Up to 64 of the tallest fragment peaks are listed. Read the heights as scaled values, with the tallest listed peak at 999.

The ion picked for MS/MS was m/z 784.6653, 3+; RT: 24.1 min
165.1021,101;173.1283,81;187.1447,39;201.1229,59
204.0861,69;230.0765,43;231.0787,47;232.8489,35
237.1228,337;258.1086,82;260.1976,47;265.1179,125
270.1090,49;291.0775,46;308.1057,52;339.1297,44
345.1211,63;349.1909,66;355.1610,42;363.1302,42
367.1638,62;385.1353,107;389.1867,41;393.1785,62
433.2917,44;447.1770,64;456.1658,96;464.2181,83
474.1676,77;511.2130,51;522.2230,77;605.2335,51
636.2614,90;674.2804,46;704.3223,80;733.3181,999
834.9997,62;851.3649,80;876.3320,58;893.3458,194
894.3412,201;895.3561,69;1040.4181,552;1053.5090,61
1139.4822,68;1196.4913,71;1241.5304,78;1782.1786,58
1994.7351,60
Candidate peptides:
1. TYQESLEGGM(ox)TVFC(cam)PGDDAMK [near certain]
Chemical formula: C98H150N24O37S3
Monoisotopic mass: 2350.9756 Da
Matched intensity: 73%
Backbone bonds with an ion: 11 of 20
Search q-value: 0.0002
Neutral mass: 2350.974 Da
Order taken from the database: T1-Y2, S5-E7, G8-T11, G16-D17, A19-K21
Annotated peaks:
y7 733.3181
y9 1040.4181
a2 237.1228
y8 isotope 894.3412
y8 893.3458
b2 265.1179
internal-PGDD 385.1353
y6 636.2614
y4 464.2181
internal-QE 258.1086
internal-SL-CO 173.1283
b7 851.3649
b6-H2O 704.3223
b4 522.2230
b11-NH3 1196.4913
y10 1139.4822
y3 349.1909
y8^2+ 447.1770
y7^2+ 367.1638
b3 393.1785
internal-SL 201.1229
y8-NH3 876.3320
internal-FC(cam) 308.1057
internal-PGD 270.1090
internal-GGM(ox)T 363.1302

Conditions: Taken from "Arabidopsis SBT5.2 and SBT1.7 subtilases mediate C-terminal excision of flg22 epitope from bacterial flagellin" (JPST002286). The peptides come from proteins digested with trypsin. Measured on Q Exactive (HCD).